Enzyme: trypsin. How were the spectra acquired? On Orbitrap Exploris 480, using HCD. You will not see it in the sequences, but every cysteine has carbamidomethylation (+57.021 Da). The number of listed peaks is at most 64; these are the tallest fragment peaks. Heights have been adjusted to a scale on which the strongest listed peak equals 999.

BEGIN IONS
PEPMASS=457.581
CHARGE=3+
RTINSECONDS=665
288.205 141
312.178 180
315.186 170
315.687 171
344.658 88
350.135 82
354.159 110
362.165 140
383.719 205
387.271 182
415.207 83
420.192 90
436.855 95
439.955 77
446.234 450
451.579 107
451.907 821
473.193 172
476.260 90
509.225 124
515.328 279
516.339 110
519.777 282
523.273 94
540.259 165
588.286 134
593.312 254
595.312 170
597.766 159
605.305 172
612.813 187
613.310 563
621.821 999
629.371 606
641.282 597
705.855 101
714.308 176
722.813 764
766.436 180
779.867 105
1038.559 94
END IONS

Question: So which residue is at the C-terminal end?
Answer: Arginine [R].

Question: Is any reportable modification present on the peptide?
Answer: No, none to report.

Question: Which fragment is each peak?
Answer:
y2 288.205
y5²⁺ 315.186
y6²⁺ 383.719
y3 387.271
b8-NH3²⁺ 420.192
precursor-H2O³⁺ 451.579
precursor-NH3³⁺ 451.907
y8²⁺ 476.260
y4 515.328
y9²⁺ 519.777
b6-NH3 588.286
y10²⁺ 593.312
b6 605.305
y11-H2O²⁺ 612.813
y11-NH3²⁺ 613.310
y11²⁺ 621.821
y5 629.371
y6 766.436
y9 1038.559

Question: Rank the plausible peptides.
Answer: KGFSANHNQVLR
Certainty: 99%

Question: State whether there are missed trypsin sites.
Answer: Cleavage was missed after K1, for a total of 1.

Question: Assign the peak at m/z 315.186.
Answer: m/z 315.186 is identified as y5²⁺, representing the last 5 residues (NQVLR), charge 2+.